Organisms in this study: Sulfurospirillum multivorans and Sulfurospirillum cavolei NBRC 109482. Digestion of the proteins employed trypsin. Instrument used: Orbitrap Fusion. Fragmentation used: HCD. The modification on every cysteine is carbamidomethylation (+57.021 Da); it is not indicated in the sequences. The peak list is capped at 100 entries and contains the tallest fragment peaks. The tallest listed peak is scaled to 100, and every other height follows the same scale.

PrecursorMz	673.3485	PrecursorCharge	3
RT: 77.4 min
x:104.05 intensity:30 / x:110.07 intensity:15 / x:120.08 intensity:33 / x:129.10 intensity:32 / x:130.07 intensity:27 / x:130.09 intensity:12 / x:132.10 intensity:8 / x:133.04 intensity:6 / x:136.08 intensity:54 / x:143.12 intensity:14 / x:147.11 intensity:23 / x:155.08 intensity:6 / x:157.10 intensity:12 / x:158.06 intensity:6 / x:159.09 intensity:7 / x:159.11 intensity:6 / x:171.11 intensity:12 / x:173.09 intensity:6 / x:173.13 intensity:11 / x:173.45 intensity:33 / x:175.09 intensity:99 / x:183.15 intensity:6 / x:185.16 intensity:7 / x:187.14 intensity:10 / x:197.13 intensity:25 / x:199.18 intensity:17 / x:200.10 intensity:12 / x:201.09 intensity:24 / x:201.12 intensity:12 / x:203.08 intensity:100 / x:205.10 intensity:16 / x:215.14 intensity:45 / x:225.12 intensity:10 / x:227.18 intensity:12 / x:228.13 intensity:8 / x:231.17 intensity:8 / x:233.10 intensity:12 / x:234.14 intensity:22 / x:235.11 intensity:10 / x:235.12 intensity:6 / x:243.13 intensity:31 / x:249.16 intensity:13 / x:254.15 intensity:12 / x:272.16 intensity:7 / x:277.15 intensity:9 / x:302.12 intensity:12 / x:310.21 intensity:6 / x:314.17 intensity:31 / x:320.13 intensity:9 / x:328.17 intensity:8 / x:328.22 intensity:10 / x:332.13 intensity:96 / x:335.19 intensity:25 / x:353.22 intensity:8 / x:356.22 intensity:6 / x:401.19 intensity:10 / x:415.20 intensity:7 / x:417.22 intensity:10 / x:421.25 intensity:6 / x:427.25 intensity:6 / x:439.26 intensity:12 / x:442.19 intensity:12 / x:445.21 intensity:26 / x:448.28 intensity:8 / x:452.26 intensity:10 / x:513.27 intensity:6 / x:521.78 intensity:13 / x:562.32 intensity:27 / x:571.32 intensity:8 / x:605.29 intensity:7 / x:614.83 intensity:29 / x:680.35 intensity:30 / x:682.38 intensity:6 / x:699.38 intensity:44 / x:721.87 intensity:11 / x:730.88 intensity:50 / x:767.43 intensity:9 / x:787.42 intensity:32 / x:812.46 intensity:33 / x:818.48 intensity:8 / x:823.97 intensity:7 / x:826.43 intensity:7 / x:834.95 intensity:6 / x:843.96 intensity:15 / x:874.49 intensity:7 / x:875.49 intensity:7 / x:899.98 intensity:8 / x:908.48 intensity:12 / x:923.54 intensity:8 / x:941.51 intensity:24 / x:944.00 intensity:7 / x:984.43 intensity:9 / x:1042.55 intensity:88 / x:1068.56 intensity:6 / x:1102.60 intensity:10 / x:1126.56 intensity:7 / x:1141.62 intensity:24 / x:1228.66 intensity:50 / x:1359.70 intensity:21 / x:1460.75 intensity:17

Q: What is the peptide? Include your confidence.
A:
  MAELLTMSVTELHNLTSK | 99%

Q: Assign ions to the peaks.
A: 147.11 -> y1 | 234.14 -> y2 | 335.19 -> y3 | 448.28 -> y4 | 562.32 -> y5 | 699.38 -> y6 | 812.46 -> y7 | 941.51 -> y8 | 1042.55 -> y9 | 521.78 -> y9^2 | 1141.62 -> y10 | 571.32 -> y10^2 | 1228.66 -> y11 | 614.83 -> y11^2 | 1359.70 -> y12 | 680.35 -> y12^2 | 1460.75 -> y13 | 730.88 -> y13^2 | 787.42 -> y14^2 | 843.96 -> y15^2 | 908.48 -> y16^2 | 944.00 -> y17^2 | 203.08 -> b2 | 332.13 -> b3 | 445.21 -> b4 | 129.10 -> y1-H2O | 130.09 -> y1-NH3 | 721.87 -> y13-H2O^2 | 834.95 -> y15-H2O^2 | 175.09 -> a2 | 417.22 -> a4 | 173.09 -> int. AE-CO | 173.13 -> int. VT-CO | 187.14 -> int. LT-CO | 197.13 -> int. LT-H2O | 199.18 -> int. LL-CO | 201.09 -> int. AE | 201.12 -> int. VT | 205.10 -> int. TM-CO | 215.14 -> int. LT | 225.12 -> int. EL-H2O | 227.18 -> int. LL | 228.13 -> int. NL | 233.10 -> int. TM | 243.13 -> int. EL | 302.12 -> int. TMS-H2O | 310.21 -> int. LLT-H2O | 314.17 -> int. AEL | 320.13 -> int. TMS | 328.22 -> int. LLT | 356.22 -> int. ELL | 427.25 -> int. AELL | 104.05 -> Imm-M | 110.07 -> Imm-H

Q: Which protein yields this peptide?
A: Deoxyribonuclease (SMUL_0865, A0AA86E1U4, Sulfurospirillum multivorans), residues 232 to 249.

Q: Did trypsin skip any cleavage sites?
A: Missed cleavages: none.

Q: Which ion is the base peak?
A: mz=203.08; ion=b2; description=the first 2 residues (MA), charge 1+